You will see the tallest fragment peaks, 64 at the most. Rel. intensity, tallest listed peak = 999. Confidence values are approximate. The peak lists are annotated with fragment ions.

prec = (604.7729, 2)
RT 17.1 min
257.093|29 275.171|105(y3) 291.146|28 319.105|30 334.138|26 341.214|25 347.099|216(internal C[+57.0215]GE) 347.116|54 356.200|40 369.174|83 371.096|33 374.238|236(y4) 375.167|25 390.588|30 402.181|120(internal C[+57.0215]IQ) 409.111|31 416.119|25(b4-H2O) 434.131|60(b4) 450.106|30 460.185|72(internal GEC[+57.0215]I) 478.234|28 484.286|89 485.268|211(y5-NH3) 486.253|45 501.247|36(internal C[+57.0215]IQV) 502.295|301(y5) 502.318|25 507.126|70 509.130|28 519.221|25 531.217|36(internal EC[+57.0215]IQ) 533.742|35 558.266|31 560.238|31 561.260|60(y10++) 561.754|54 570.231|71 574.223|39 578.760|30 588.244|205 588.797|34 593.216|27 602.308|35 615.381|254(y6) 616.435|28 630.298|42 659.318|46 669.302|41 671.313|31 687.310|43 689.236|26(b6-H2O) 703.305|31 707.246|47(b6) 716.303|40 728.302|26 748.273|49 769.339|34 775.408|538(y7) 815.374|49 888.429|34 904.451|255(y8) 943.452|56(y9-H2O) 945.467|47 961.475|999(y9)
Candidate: SC[+57.0215]GEC[+57.0215]IQVGAK, 99%
Molecular formula: C47H81N15O18S2 | Share of listed intensity explained: 66% | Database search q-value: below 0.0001

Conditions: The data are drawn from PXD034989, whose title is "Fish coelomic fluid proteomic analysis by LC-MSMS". enzyme=trypsin. What were the spectra measured on? timsTOF Pro.